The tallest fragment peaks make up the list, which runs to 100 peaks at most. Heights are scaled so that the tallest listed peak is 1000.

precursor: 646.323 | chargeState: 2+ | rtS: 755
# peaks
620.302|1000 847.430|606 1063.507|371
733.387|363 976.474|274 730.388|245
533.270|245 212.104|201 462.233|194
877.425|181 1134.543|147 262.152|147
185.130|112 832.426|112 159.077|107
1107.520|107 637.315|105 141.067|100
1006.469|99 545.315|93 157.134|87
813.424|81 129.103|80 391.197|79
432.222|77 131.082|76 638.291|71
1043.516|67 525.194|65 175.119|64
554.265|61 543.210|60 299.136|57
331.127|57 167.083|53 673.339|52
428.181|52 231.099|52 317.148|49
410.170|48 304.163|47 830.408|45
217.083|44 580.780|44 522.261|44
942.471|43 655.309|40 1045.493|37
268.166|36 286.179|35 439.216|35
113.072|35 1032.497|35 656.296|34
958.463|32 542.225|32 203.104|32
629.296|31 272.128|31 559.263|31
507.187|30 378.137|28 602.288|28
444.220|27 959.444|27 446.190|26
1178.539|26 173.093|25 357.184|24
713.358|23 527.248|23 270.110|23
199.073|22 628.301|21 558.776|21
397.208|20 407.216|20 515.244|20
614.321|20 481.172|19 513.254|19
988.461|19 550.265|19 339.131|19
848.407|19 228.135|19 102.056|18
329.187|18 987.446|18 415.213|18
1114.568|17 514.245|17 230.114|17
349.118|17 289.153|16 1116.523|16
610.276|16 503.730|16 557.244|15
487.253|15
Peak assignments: {"y1+": 175.119, "y2+": 304.163, "y3+": 432.222, "y4+": 545.315, "y6+": 730.388, "y7+": 877.425, "y7++": 439.216, "y8+": 1006.469, "y8++": 503.730, "y9+": 1107.520, "y9++": 554.265, "y10+": 1178.539, "b2+": 185.130, "b3+": 286.179, "b4+": 415.213, "y6-NH3+": 713.358, "y6-NH3++": 357.184, "y7-CH4SO+": 813.424, "y7-CH4SO++": 407.216, "y8-CH4SO+": 942.471, "y8-H2O+": 988.461, "y9-CH4SO+": 1043.516, "y9-CH4SO++": 522.261, "y10-H2O++": 580.780, "b3-H2O+": 268.166, "b4-H2O+": 397.208, "a2+": 157.134, "p-CH4SO++": 614.321, "p-H2O++": 637.315, "internal TEM[+15.9949]": 378.137, "E immonium": 102.056}
Candidates:
1. LATEM[+15.9949]GQLQER	0.99
Mods: oxidation on M5
Chemical formula: C52H90N16O20S
Calculated mass: 1290.6238 Da
Matched intensity: 25%
Order not shown by the fragments: G6-Q7

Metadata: The material is from Desulfofundulus sp. TPOSR. Conditions of this sample: strain: TPOSR (DSM 110707); genome: GCF_011393055.1; material: cells; treatment: methanol (20 mM) as electron donor; time: mid-exponential phase. Proteins were proteolysed with trypsin. Which instrument and fragmentation? Orbitrap Exploris 480 and HCD.